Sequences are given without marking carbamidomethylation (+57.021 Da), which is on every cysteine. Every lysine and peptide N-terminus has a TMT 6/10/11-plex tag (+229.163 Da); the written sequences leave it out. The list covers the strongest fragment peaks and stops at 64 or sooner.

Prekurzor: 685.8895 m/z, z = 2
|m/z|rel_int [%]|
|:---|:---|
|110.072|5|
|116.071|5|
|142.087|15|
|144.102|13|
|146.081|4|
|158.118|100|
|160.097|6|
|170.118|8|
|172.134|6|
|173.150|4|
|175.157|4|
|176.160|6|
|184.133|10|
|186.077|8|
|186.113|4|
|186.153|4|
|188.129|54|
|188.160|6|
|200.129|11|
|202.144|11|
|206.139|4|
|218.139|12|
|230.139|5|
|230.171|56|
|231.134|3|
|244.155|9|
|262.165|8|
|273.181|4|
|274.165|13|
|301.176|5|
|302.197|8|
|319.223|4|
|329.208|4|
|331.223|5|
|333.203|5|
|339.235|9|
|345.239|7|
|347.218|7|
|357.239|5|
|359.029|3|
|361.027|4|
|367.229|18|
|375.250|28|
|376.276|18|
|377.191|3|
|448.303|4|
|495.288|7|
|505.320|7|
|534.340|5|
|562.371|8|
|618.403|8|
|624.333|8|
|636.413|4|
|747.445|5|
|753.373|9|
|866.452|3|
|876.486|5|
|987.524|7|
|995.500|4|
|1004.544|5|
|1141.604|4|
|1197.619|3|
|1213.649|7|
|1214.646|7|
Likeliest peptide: HQEELEK [high]
Modifications: only the fixed ones | Share of listed intensity explained: 28% | Bond coverage: 6 of 6 | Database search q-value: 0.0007 | From protein: Sodium channel protein type 4 subunit alpha (Scn4a, Q9ER60) | Organism: Mus musculus | Observed mass: 1369.764 Da | Order taken from the database: none
Fragment ions: 110.072: immonium H, 230.171: cleaved tag, 339.235: a1, 367.229: b1, 376.276: y1, 377.191: b4^2, 495.288: b2, 505.320: y2, 618.403: y3, 624.333: b3, 747.445: y4, 753.373: b4, 866.452: b5, 876.486: y5, 987.524: y6-NH3, 995.500: b6, 1004.544: y6

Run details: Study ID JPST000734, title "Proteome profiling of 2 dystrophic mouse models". Organism(s): Mus musculus. Digestion: trypsin. Tandem mass spectra were obtained on Q Exactive by means of HCD fragmentation.